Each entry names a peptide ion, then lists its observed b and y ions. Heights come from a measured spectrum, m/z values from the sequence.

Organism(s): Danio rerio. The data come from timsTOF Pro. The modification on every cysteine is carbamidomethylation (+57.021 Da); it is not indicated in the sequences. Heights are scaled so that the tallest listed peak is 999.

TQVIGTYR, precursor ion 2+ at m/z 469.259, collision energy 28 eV
230.114,329 [b2];329.182,269 [b3];338.182,196 [y2];439.230,213 [y3];442.266,149 [b4];496.251,952 [y4];
499.287,90 [b5];609.336,999 [y5];708.404,879 [y6];836.462,149 [y7]

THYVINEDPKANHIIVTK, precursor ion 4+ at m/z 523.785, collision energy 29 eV
239.114,151 [b2];248.160,61 [y2];347.229,178 [y3];355.732,126 [y6++];402.177,539 [b3];412.753,77 [y7++];
429.211,97 [b7++];448.272,216 [y8++];460.313,225 [y4];486.725,68 [b8++];501.246,999 [b4];512.319,86 [y9++];
560.846,316 [y10++];573.397,83 [y5];599.299,97 [b10++];614.330,169 [b5];634.817,122 [b11++];682.880,140 [y12++];
691.839,83 [b12++];710.456,20 [y6];728.373,135 [b6];739.902,104 [y13++];760.368,101 [b13++];796.444,115 [y14++];
816.910,20 [b14++];824.499,23 [y7];845.978,113 [y15++];857.415,54 [b7];895.536,135 [y8];972.442,50 [b8];
1023.631,92 [y9];1120.684,70 [y10]

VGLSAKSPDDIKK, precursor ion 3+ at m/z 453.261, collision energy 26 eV
270.181,275 [b3];275.208,389 [y2];309.676,366 [y5++];357.213,336 [b4];358.203,793 [y6++];388.292,351 [y3];
401.719,214 [y7++];428.250,572 [b5];465.766,427 [y8++];501.285,579 [y9++];503.319,160 [y4];544.801,869 [y10++];
556.345,244 [b6];601.343,785 [y11++];606.335,320 [b12++];618.346,435 [y5];629.854,999 [y12++];643.377,160 [b7];
715.398,732 [y6];740.430,145 [b8];802.430,671 [y7];855.457,168 [b9];930.525,412 [y8];1001.563,214 [y9];
1088.595,76 [y10]

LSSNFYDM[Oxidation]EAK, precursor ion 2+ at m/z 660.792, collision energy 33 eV
218.150,232 [y2];288.155,515 [b3];347.193,504 [y3];402.198,363 [b4];494.228,666 [y4];549.267,434 [b5];
609.255,575 [y5];712.330,212 [b6];772.318,999 [y6];919.387,394 [y7];974.392,101 [b8];1033.430,383 [y8];
1103.435,182 [b9];1120.462,535 [y9];1207.494,91 [y10]

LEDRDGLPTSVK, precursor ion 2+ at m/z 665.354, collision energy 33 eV
243.134,261 [b2];246.181,174 [y2];333.213,463 [y3];358.161,210 [b3];434.261,615 [y4];514.262,166 [b4];
531.314,637 [y5];629.289,384 [b5];686.310,333 [b6];701.419,398 [y7];799.394,999 [b7];816.446,166 [y8];
896.447,239 [b8];997.495,319 [b9];1084.527,232 [b10];1183.595,253 [b11]

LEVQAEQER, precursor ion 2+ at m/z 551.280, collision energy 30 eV
243.134,422 [b2];304.162,488 [y2];342.202,621 [b3];432.220,233 [y3];470.261,411 [b4];561.263,111 [y4];
632.300,355 [y5];760.358,999 [y6];859.427,755 [y7];988.469,244 [y8]

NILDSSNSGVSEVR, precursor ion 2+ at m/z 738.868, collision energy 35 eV
228.134,354 [b2];274.187,325 [y2];341.218,245 [b3];403.230,205 [y3];456.245,205 [b4];490.262,999 [y4];
543.277,234 [b5];589.330,114 [y5];630.309,120 [b6];646.352,342 [y6];733.384,342 [y7];744.352,68 [b7];
831.384,51 [b8];847.427,274 [y8];888.406,131 [b9];934.459,223 [y9];987.474,51 [b10];1021.491,143 [y10];
1136.518,120 [y11];1249.602,331 [y12]

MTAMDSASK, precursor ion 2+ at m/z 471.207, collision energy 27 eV
233.095,226 [b2];234.145,184 [y2];304.133,247 [b3];305.182,331 [y3];392.214,347 [y4];507.241,683 [y5];
638.281,841 [y6];709.319,999 [y7];810.366,736 [y8]

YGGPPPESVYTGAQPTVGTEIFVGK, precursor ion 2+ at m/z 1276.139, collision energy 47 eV
221.092,253 [b2];303.203,413 [y3];375.166,413 [b4];450.271,253 [y4];472.219,666 [b5];563.355,494 [y5];
692.398,138 [y6];698.314,999 [b7];785.346,884 [b8];793.445,218 [y7];850.467,861 [y8];884.415,321 [b9];
949.535,425 [y9];1047.478,287 [b10];1050.583,230 [y10];1147.636,230 [y11];1148.526,574 [b11];1275.694,368 [y12];
1276.584,574 [b13]

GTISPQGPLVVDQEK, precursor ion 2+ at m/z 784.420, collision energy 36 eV
272.160,504 [b3];276.155,290 [y2];359.193,896 [b4];404.214,878 [y3];456.245,187 [b5];519.241,681 [y4];
584.304,252 [b6];618.309,999 [y5];641.325,691 [b7];717.378,635 [y6];830.462,560 [y7];851.462,252 [b9];
927.515,373 [y8];950.531,187 [b10];984.536,364 [y9];1049.599,177 [b11];1112.595,84 [y10];1209.647,420 [y11];
1296.679,196 [y12]

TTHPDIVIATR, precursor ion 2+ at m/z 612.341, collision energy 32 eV
203.103,65 [b2];276.167,33 [y2];340.162,905 [b3];347.204,140 [y3];437.214,78 [b4];460.288,179 [y4];
552.241,221 [b5];559.356,368 [y5];665.325,104 [b6];672.440,739 [y6];764.394,72 [b7];787.467,127 [y7];
877.478,94 [b8];884.520,999 [y8];948.515,36 [b9];1021.579,176 [y9]

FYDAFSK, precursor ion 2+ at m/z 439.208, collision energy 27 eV
234.145,99 [y2];311.139,86 [b2];381.213,172 [y3];426.166,105 [b3];452.250,277 [y4];497.203,32 [b4];
567.277,999 [y5];644.271,17 [b5];730.341,356 [y6]

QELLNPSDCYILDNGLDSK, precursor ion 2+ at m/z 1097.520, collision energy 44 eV
234.145,884 [y2];258.108,720 [b2];349.172,688 [y3];371.193,999 [b3];462.256,508 [y4];484.277,720 [b4];
519.277,655 [y5];598.320,852 [b5];633.320,934 [y6];695.372,328 [b6];748.347,360 [y7];782.404,540 [b7];
861.431,622 [y8];897.431,606 [b8];974.515,164 [y9];1057.462,197 [b9];1220.525,147 [b10];1297.609,147 [y11];
1596.721,295 [y14];1675.763,147 [b14]